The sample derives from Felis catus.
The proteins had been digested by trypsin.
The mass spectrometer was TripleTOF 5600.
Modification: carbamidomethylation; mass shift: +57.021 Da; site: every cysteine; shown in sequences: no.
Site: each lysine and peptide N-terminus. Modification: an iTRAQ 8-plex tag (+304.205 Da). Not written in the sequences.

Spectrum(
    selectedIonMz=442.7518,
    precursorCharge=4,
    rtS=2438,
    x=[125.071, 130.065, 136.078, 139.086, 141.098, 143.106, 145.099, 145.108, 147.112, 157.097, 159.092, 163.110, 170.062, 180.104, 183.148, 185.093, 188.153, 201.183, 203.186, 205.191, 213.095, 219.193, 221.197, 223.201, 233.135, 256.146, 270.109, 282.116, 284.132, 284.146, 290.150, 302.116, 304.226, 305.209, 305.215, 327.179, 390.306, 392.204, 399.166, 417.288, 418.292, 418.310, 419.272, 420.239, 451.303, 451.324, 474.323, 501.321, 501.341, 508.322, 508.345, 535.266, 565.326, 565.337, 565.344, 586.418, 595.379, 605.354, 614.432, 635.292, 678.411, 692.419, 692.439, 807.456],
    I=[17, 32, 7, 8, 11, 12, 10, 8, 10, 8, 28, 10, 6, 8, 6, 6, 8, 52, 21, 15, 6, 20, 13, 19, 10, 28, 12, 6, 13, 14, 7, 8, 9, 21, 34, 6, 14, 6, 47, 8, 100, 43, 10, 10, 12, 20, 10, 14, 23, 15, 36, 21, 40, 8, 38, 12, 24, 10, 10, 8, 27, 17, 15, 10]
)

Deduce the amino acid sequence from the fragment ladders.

The neutral mass calculated from the precursor m/z 442.7518 and charge 4+ is 1766.978 Da.

Series: y; read from: C-terminus; start: water plus a proton (19.018):
y1 451.324: +432.306 = K(+304.21)
y2 508.345: +57.021 = G
y3 595.379: +87.034 = S
y4 692.419: +97.040 = P
y5 807.456: +115.037 = D
What is left from the last y ion to MH+: 960.53 = a gap of unknown composition

b ladder (N-terminus first), start = proton (1.007):
b1 418.292: +417.285 = L/I with the terminal +304.21
b2 565.337: +147.045 = M(+15.99)
b3 678.411: +113.074 = L/I

b 678.411 plus y 807.456 differs from the neutral mass plus two protons by 283.13 = a gap consistent with P + W

So far the sequence reads LM[Oxidation]L[283.13 Da]DPSGK, with masses in place of the unread parts. L is written for L/I.

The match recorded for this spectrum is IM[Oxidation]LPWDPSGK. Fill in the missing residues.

283.13 Da is PW, whose residues add up to 283.132.
Peptide mass: 1766.985 Da (calculated).

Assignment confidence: 99%
Explained peaks:
- 451.324: y1 +K
- 508.345: y2 +G
- 595.379: y3 +S
- 692.419: y4 +P
- 807.456: y5 +D
- 418.292: b1 +I
- 565.337: b2 +M[Oxidation]
- 678.411: b3 +L
- 501.341: b2-CH4SO
- 390.306: a1
- 399.166: int. PWD
- 159.092: imm(W)
- 305.215: tag ion